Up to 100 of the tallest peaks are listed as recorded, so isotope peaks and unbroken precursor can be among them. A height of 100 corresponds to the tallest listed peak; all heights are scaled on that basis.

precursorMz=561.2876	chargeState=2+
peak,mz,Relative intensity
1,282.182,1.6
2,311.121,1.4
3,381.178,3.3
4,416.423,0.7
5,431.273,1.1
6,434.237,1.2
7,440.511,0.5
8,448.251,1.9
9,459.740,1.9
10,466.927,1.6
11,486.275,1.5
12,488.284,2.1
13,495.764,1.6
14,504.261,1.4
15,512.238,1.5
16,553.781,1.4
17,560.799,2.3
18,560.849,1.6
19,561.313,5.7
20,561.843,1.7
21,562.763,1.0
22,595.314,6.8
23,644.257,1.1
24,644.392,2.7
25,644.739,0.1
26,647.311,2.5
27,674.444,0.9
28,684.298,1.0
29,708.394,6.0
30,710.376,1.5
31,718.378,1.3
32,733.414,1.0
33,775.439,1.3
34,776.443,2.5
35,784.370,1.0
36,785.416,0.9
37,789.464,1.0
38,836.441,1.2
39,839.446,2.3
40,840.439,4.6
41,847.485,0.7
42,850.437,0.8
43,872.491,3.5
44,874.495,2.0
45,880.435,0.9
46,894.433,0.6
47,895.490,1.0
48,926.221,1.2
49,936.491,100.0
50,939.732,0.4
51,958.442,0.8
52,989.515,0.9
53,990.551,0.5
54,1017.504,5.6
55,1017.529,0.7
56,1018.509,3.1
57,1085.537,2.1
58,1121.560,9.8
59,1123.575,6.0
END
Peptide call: NAPMLK(+86.04)SM(+15.99)K
Confidence: 0.85
Also possible: other - 0.15
PTMs: hydroxyisobutyrylation on K6 and oxidation on M8; Calculated mass: 1120.5621 Da; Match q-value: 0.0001; From protein: Small nuclear ribonucleoprotein Sm D3 (Snrpd3, P62320); Order not fixed by the main ion series: S7-K9
Annotated peaks:
381.178	y3
459.740	y7-18^2
504.261	y8^2
595.314	y4
708.394	y5
775.439	y6-64
839.446	y6
872.491	y7-64
936.491	y7
958.442	b8-17
989.515	y8-18

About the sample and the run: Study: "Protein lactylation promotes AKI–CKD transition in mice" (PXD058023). Taxon: Mus musculus. Recorded for this sample: material: kidney. For digestion, trypsin was used. For these measurements the instrument was timsTOF Pro. Peaks come from MaxQuant's processed lists, in which most multiply charged fragments are given as 1+.